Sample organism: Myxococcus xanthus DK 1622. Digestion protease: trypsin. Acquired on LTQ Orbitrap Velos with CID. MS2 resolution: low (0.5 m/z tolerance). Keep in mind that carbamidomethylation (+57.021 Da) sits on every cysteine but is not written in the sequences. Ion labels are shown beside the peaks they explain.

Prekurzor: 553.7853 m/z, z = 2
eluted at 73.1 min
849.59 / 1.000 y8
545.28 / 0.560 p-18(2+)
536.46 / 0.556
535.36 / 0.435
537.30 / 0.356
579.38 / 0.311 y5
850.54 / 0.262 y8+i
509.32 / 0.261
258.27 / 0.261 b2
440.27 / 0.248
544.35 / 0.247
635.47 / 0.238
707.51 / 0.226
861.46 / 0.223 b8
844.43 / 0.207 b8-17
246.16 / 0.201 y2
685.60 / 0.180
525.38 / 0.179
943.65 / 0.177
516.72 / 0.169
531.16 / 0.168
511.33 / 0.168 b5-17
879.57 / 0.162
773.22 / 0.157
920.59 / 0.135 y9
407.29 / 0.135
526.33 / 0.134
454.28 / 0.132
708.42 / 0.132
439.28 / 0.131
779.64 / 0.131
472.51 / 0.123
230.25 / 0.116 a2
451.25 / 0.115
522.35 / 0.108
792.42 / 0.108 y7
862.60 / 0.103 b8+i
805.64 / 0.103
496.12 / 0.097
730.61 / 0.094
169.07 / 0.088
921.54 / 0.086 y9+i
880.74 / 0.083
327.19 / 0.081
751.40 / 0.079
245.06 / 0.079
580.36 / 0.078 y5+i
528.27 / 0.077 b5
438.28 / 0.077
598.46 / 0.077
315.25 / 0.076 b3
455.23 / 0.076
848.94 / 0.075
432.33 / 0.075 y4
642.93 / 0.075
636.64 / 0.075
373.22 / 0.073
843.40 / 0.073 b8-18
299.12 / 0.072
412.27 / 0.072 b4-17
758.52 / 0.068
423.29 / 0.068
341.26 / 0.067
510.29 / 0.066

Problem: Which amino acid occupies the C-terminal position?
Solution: K = lysine.

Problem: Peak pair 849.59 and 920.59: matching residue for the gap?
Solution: The difference is 71.00, which corresponds to alanine (A), residue mass 71.04.

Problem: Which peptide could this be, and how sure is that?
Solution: WAGNVFADVK
ID confidence: 99%

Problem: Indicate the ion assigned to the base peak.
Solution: m/z 849.59 = y8; the last 8 residues (GNVFADVK), charge 1+.

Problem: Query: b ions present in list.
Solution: b2, b3, b5 and b8.